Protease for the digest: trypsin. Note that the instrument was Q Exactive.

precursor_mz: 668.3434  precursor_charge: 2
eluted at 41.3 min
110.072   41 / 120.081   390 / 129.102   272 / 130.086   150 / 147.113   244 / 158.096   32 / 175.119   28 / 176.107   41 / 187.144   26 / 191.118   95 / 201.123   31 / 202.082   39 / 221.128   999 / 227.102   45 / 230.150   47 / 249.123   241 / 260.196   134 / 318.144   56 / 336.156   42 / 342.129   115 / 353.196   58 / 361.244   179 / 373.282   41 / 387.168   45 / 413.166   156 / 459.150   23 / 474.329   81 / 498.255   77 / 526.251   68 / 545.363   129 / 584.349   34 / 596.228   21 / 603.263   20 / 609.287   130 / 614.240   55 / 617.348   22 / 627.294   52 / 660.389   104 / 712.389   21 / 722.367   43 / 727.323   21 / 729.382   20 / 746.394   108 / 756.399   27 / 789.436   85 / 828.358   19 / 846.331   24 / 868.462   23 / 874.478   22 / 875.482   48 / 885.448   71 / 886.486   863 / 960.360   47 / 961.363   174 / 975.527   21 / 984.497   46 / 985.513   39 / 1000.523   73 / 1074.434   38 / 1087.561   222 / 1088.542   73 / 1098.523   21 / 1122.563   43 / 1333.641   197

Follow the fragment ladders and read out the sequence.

The precursor's neutral mass is 1334.672 Da, given m/z 668.3434 and charge 2+.

y series from the C-terminal end, starting value H2O + H+ (19.018):
y1 147.113: +128.095 = K
y2 260.196: +113.083 = L/I
y3 361.244: +101.048 = T
y4 474.329: +113.085 = L/I
y5 545.363: +71.034 = A
y6 660.389: +115.026 = D
y7 789.436: +129.047 = E
y8 886.486: +97.050 = P
y9 1000.523: +114.037 = N
y10 1087.561: +87.038 = S
MH+ - last y ion: 248.12 = tentatively F + T, order unknown

Beginning at a proton (1.007), read the b ions from the N-terminus:
b2 249.123: +248.116 = tentatively F + T, order unknown
b3 336.156: +87.033 = S

Combined: (248.116 Da)SNPEDALTLK. These steps give only the mass of each gap. Read L as L or I.

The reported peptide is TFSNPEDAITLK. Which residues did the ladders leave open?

248.116: TF, 248.116 by calculation
Whole peptide: calculated 1334.672 Da, measured 1334.672.

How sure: high
Annotation: 120.08 imm F, 129.10 y(1)-H2O, 130.09 y(1)-NH3, 147.11 y(1), 202.08 internal-SN, 221.13 a(2), 227.10 internal-PE, 249.12 b(2), 260.20 y(2), 318.14 b(3)-H2O, 336.16 b(3), 342.13 internal-PED, 361.24 y(3), 413.17 internal-PEDA, 474.33 y(4), 526.25 internal-PEDAI, 545.36 y(5), 627.29 internal-PEDAIT, 660.39 y(6), 789.44 y(7), 886.49 y(8), 1000.52 y(9), 1087.56 y(10)